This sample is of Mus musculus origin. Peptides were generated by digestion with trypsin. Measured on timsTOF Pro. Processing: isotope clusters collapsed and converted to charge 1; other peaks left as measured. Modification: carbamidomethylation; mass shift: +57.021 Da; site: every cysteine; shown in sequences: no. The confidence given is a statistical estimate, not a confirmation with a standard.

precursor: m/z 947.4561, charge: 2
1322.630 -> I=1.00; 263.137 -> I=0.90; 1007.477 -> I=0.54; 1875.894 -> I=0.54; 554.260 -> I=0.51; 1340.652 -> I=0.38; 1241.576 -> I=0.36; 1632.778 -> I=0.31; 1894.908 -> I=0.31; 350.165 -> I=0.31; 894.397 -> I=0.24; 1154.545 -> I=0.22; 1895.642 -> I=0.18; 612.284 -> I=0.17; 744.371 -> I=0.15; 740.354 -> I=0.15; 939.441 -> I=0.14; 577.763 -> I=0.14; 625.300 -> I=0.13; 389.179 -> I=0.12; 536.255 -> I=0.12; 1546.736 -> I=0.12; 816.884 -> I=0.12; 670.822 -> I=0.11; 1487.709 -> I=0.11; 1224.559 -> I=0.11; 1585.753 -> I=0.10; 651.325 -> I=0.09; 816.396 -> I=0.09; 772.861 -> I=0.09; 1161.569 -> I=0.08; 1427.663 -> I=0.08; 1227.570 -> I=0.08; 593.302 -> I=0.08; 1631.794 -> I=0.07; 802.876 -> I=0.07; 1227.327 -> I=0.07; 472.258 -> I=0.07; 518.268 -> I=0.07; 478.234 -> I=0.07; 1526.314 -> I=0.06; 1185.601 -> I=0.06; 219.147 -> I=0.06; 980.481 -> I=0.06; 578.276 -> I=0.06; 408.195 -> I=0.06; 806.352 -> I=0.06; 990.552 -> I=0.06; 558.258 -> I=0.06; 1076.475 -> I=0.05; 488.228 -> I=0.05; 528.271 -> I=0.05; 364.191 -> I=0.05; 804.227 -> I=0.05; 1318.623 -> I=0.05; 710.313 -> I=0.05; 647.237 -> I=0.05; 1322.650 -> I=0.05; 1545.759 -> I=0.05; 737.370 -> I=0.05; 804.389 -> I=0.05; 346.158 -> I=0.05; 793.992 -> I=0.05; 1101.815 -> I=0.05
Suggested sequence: AVIGDHGDEIFSVFGSPF
How sure: very high
Modifications: none
Molecular formula: C88H124N20O27
Theoretical neutral mass: 1892.8945 Da
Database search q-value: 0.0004
Protein: Carboxylesterase 1D (Ces1d, Q8VCT4)
Taxon: Mus musculus
Peptide ends: one end was not made by the enzyme
Matched peaks:
1322.630 -> I=1.00 (b13-H2O); 263.137 -> I=0.90 (y2); 1007.477 -> I=0.54 (b10); 1875.894 -> I=0.54 (?); 554.260 -> I=0.51 (y5); 1340.652 -> I=0.38 (b13); 1241.576 -> I=0.36 (b12); 1632.778 -> I=0.31 (?); 1894.908 -> I=0.31 (?); 350.165 -> I=0.31 (y3); 894.397 -> I=0.24 (b9); 1154.545 -> I=0.22 (b11); 1895.642 -> I=0.18 (?); 612.284 -> I=0.17 (b12-H2O^2); 744.371 -> I=0.15 (b14^2); 740.354 -> I=0.15 (y7); 939.441 -> I=0.14 (?); 577.763 -> I=0.14 (?); 625.300 -> I=0.13 (?); 389.179 -> I=0.12 (y4-H2O); 536.255 -> I=0.12 (y5-H2O); 1546.736 -> I=0.12 (?); 816.884 -> I=0.12 (?); 670.822 -> I=0.11 (b13^2); 1487.709 -> I=0.11 (b14); 1224.559 -> I=0.11 (?); 1585.753 -> I=0.10 (?); 651.325 -> I=0.09 (?); 816.396 -> I=0.09 (b16^2); 772.861 -> I=0.09 (b15^2); 1161.569 -> I=0.08 (?); 1427.663 -> I=0.08 (?); 1227.570 -> I=0.08 (?); 593.302 -> I=0.08 (b6); 1631.794 -> I=0.07 (b16); 802.876 -> I=0.07 (?); 1227.327 -> I=0.07 (?); 472.258 -> I=0.07 (?); 518.268 -> I=0.07 (?); 478.234 -> I=0.07 (?); 1526.314 -> I=0.06 (?); 1185.601 -> I=0.06 (?); 219.147 -> I=0.06 (?); 980.481 -> I=0.06 (?); 578.276 -> I=0.06 (?); 408.195 -> I=0.06 (?); 806.352 -> I=0.06 (?); 990.552 -> I=0.06 (?); 558.258 -> I=0.06 (?); 1076.475 -> I=0.05 (?); 488.228 -> I=0.05 (?); 528.271 -> I=0.05 (?); 364.191 -> I=0.05 (?); 804.227 -> I=0.05 (?); 1318.623 -> I=0.05 (?); 710.313 -> I=0.05 (?); 647.237 -> I=0.05 (?); 1322.650 -> I=0.05 (?); 1545.759 -> I=0.05 (?); 737.370 -> I=0.05 (?); 804.389 -> I=0.05 (?); 346.158 -> I=0.05 (?); 793.992 -> I=0.05 (?); 1101.815 -> I=0.05 (?)